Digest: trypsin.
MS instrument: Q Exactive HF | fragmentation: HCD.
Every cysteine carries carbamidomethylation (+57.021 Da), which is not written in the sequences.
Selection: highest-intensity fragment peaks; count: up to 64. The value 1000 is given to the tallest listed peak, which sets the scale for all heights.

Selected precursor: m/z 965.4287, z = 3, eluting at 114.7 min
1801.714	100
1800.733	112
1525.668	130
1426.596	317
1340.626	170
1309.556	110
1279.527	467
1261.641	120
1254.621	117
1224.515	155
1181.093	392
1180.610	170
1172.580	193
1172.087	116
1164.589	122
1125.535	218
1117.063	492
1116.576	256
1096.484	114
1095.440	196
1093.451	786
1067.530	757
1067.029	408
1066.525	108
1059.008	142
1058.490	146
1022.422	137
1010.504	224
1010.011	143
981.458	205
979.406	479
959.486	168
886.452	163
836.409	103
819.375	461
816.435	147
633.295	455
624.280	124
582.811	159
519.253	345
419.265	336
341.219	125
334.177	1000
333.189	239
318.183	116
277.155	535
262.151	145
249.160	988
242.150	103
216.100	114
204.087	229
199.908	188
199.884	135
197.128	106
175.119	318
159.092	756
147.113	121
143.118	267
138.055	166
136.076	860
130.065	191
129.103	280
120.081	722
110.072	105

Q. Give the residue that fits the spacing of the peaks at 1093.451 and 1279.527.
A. For a gap of 186.076, the match is tryptophan (W), with residue mass 186.079.

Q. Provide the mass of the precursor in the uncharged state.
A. 2893.264 Da, i.e. (m/z − 1.00728) × 3.

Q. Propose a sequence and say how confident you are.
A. LYGIFADEGKCDVFWNCWNGEASR 0.99

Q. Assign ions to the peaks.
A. b3 334.177, a2 249.160, immonium Y 136.076, y9 1093.451, immonium W 159.092, immonium F 120.081, b2 277.155, y8 979.406, y10 1279.527, y7 819.375, y6 633.295, y5 519.253, y1 175.119, y11 1426.596, y3 333.189, y20^2 1224.515, y2 262.151, y12 1525.668, internal GIF 318.183, y14 1800.733, y22^2 1309.556